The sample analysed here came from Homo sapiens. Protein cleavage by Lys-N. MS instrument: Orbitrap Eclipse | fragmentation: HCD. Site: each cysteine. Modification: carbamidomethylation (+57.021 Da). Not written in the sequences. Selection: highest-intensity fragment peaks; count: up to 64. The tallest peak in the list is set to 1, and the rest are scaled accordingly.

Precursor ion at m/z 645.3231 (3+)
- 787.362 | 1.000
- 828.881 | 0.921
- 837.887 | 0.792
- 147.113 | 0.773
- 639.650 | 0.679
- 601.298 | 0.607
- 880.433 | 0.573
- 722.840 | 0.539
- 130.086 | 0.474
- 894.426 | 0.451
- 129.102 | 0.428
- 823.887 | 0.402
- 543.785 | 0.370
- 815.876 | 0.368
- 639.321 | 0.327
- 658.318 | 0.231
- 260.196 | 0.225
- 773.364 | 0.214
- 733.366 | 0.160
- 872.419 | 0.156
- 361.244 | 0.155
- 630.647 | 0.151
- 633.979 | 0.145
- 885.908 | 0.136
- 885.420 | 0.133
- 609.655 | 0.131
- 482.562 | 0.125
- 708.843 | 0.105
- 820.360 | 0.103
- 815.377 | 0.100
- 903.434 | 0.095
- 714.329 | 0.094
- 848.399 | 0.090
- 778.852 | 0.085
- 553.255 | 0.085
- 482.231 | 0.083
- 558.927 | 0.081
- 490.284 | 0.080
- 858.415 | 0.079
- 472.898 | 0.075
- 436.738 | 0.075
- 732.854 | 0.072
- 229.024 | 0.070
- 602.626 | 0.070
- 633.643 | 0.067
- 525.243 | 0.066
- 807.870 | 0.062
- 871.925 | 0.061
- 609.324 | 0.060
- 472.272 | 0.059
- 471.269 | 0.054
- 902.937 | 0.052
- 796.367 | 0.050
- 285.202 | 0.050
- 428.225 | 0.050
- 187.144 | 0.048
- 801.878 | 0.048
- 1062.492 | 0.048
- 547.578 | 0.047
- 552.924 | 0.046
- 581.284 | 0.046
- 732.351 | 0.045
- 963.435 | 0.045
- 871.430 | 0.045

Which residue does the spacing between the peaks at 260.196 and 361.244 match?
The gap is 101.048, which matches threonine (T), residue mass 101.048.

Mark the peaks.
  129.102 y1-H2O
  130.086 y1-NH3
  147.113 y1
  260.196 y2
  285.202 b2
  361.244 y3
  428.225 b8-NH3++
  436.738 b8++
  471.269 b4
  472.272 y4-H2O
  490.284 y4
  543.785 b10++
  601.298 b11++
  602.626 y16+++
  639.321 precursor-H2O+++
  639.650 precursor-NH3+++
  658.318 b12++
  714.329 b13-NH3++
  722.840 b13++
  732.351 y13++
  732.854 y13++ 13C
  733.366 y6
  778.852 b14-NH3++
  787.362 b14++
  828.881 b15-H2O++
  837.887 b15++
  848.399 y7
  885.420 b16-H2O++
  885.908 b16-NH3++
  894.426 b16++
  903.434 y16++
  1062.492 y9

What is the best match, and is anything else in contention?
KRGETSGRVDDNEETIK
Reliability: confident, 99%